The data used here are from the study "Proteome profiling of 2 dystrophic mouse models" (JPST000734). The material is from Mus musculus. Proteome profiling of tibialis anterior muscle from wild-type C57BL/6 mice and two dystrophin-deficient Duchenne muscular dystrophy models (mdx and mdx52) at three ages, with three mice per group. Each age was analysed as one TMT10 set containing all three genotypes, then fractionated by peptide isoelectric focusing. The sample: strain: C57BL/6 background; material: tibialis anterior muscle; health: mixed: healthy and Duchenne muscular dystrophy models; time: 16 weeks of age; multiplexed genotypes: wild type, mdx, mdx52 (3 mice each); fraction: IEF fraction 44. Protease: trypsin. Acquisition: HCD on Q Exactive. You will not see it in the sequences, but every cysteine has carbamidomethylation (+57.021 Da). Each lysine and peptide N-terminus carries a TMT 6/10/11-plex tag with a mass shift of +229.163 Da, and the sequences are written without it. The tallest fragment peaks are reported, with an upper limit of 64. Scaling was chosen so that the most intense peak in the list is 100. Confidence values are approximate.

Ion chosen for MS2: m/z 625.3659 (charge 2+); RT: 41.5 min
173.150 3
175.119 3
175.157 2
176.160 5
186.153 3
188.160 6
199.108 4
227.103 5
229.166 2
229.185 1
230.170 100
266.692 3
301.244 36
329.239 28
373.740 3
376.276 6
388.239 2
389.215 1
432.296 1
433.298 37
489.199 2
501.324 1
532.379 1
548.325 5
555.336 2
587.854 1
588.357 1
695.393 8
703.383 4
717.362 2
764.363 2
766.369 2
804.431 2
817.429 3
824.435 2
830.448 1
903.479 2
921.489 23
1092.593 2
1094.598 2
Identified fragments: 199.11 is int. PE-CO, 227.10 is int. PE, 230.17 is intact tag, 301.24 is a1, 329.24 is b1, 376.28 is y1, 433.30 is y2, 489.20 is int. PEFD, 548.33 is y3, 555.34 is b3, 695.39 is y4, 817.43 is b5, 824.44 is y5, 903.48 is y6-H2O, 921.49 is y6
Putative peptide: VPEFDGK
Reliability: almost certain
Modifications: only the fixed ones; Elemental formula: C52[13C]8H94N10[15N]2O16; Calculated monoisotopic mass: 1248.7120 Da; Mass error: +4.2 ppm; Bonds covered: 6 of 6; Precursor neutral mass: 1248.717 Da